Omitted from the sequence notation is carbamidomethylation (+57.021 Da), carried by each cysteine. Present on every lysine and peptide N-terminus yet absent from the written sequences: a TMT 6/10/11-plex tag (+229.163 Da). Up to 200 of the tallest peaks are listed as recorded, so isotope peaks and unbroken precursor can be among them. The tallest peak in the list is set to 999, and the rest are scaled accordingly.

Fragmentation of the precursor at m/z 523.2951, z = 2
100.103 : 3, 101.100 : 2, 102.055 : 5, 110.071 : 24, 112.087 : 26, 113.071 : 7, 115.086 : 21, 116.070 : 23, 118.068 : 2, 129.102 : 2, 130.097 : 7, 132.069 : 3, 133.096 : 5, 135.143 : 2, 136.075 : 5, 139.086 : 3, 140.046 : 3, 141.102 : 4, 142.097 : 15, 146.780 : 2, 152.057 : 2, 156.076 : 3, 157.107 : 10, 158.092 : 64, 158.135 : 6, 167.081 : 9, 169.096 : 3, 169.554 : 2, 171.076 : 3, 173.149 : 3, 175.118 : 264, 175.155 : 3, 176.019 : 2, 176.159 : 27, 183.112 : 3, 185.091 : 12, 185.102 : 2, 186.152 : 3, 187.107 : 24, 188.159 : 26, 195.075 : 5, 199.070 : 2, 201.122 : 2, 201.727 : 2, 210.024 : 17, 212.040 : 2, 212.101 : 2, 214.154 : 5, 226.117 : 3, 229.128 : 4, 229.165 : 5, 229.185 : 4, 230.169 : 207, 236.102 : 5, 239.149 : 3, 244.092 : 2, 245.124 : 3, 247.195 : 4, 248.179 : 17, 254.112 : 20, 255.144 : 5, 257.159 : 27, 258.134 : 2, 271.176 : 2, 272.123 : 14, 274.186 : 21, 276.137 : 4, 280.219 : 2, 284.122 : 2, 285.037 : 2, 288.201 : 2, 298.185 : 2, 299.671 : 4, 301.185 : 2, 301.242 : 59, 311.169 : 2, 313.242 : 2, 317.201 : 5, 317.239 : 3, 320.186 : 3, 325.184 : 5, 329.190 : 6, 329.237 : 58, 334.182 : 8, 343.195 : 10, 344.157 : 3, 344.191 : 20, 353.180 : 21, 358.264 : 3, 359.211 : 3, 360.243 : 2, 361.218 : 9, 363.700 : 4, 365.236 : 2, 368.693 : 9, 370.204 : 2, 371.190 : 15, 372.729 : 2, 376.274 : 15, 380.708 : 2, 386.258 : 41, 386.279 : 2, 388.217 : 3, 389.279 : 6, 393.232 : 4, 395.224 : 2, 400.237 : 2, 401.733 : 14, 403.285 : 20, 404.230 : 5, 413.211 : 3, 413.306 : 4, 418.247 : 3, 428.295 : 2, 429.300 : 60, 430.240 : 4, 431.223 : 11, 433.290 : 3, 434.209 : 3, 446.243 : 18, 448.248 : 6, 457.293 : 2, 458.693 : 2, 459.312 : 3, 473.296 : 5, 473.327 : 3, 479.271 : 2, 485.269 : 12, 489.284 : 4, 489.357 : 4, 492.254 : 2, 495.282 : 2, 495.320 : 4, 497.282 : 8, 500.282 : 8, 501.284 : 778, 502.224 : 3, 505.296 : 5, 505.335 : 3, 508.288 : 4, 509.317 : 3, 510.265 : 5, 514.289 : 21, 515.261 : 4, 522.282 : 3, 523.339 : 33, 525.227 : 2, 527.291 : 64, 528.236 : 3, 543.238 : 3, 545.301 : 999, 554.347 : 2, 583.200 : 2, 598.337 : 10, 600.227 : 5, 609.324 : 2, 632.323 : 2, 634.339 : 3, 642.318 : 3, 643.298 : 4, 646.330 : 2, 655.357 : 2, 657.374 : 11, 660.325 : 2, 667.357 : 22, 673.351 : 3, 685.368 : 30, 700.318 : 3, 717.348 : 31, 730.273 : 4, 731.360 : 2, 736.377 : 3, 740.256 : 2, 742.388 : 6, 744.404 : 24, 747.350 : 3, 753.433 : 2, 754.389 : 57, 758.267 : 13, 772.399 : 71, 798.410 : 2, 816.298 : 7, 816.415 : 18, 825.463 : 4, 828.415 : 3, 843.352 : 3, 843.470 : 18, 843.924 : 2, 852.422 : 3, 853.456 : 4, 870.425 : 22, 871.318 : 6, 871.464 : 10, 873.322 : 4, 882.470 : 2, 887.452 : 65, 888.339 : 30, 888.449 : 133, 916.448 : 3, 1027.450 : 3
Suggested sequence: VGDPSSVR, 0.99
Theoretical neutral mass: 1044.5767 Da; Bond coverage: 7 of 7; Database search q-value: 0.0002; Protein match: Calponin-homology (CH) domain-containing protein (NEMVEDRAFT_v1g240553, A7RTE6); Organism: Nematostella vectensis; Precursor neutral mass: 1044.576 Da
Explained peaks: immonium R-NH3 112.087, y1-H2O 157.107, y1-NH3 158.092, PS-H2O internal 167.081, SV-H2O internal 169.096, y1 175.118, PS internal 185.091, SV internal 187.107, tag ion 230.169, PSS-H2O internal 254.112, y2-NH3 257.159, PSS internal 272.123, y2 274.186, a1 301.242, b1 329.237, y3-NH3 344.191, a2 358.264, y3 361.218, PSSV internal 371.190, b2 386.258, y4-H2O 430.240, y4-NH3 431.223, y4 448.248, b3 501.284, parent-H2O(2+) 514.289, y5-H2O 527.291, y5 545.301, b4 598.337, y6-H2O 642.318, y6-NH3 643.298, a5 657.374, y6 660.325, b5-H2O 667.357, b5 685.368, y7-NH3 700.318, y7 717.348, a6 744.404, b6-H2O 754.389, b6 772.399, a7 843.470, b7-H2O 853.456, b7 871.464

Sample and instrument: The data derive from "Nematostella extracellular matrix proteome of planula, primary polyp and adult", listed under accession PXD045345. The sample under study is from Nematostella vectensis. Recorded for this sample: material: decellularized mesoglea (extracellular matrix). The digest was prepared with trypsin. Instrument for these spectra: Q Exactive.